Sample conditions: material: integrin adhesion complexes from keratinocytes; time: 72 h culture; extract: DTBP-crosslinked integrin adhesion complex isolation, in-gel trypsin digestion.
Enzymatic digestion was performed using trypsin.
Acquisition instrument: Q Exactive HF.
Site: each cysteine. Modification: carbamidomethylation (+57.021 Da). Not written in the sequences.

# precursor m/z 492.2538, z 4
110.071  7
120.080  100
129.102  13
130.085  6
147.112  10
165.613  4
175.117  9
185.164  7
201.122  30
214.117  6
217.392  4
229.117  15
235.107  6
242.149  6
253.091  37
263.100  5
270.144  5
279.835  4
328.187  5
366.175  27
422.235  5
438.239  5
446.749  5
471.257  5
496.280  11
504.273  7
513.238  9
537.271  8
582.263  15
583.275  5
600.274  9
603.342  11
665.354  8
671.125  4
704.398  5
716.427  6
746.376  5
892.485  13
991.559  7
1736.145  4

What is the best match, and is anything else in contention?
DHIFSFDLVNIKDFQK (strong, 90%)

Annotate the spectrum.
ion	m/z
H immonium	110.07
F immonium	120.08
y1-H2O+	129.10
y1-NH3+	130.09
y1+	147.11
int DL-CO	201.12
int VN	214.12
int DL	229.12
int FS	235.11
b2+	253.09
int FD	263.10
int DLV	328.19
b3+	366.18
y3+	422.24
y7-NH3++	438.24
y7++	446.75
y8++	496.28
b4+	513.24
y4+	537.27
b5-H2O+	582.26
b5+	600.27
y5+	665.35
y7+	892.49
y8+	991.56